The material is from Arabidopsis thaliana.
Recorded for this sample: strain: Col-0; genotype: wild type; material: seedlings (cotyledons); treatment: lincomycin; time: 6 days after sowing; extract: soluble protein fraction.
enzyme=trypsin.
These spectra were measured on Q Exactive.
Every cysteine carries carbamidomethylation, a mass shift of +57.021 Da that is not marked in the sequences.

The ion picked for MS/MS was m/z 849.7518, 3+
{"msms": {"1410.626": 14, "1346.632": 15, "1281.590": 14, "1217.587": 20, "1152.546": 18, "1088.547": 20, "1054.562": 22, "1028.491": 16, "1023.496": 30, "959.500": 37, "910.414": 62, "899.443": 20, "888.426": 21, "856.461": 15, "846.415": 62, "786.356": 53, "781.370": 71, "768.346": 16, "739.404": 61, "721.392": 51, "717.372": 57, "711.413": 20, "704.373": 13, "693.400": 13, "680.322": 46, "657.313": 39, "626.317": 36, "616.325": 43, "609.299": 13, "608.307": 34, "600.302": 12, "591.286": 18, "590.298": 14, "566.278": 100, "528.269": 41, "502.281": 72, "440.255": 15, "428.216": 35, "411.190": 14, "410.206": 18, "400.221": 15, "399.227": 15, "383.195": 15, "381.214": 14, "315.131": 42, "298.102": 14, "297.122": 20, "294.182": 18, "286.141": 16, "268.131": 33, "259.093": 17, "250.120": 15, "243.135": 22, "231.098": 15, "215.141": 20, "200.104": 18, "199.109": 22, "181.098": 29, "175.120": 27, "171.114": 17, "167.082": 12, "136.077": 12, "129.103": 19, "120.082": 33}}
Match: QADLPTIPSTLEEELETNPFM[+15.9949]R
Reliability: firm
PTMs: oxidation on M21 | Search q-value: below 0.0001 | Residues the ladder does not order: Q1-A2, P5-T6, P8-L11, P19-M21
Identified fragments: {"immonium F": 120.08, "internal-PT-CO": 171.11, "y1+": 175.12, "internal-PT-H2O": 181.10, "internal-PT": 199.11, "b2+": 200.10, "internal-TI": 215.14, "internal-ET": 231.10, "internal-LE": 243.14, "internal-EE": 259.09, "internal-PST-H2O": 268.13, "internal-PST": 286.14, "b3-H2O+": 297.12, "b3-NH3+": 298.10, "b3+": 315.13, "internal-TIPS": 399.23, "a4+": 400.22, "b4-H2O+": 410.21, "b4-NH3+": 411.19, "b4+": 428.22, "y4-CH4SO+": 502.28, "internal-PSTLE": 528.27, "y4+": 566.28, "b6-H2O+": 608.31, "y5-CH4SO+": 616.33, "b6+": 626.32, "internal-PSTLEE": 657.31, "y5+": 680.32, "y6-CH4SO+": 717.37, "b7-H2O+": 721.39, "b7+": 739.40, "y6+": 781.37, "y7-CH4SO+": 846.42, "y7+": 910.41, "y8-CH4SO+": 959.50, "y8+": 1023.50, "y9-CH4SO+": 1088.55, "y9+": 1152.55, "y10-CH4SO+": 1217.59, "y10+": 1281.59, "y11-CH4SO+": 1346.63, "y11+": 1410.63}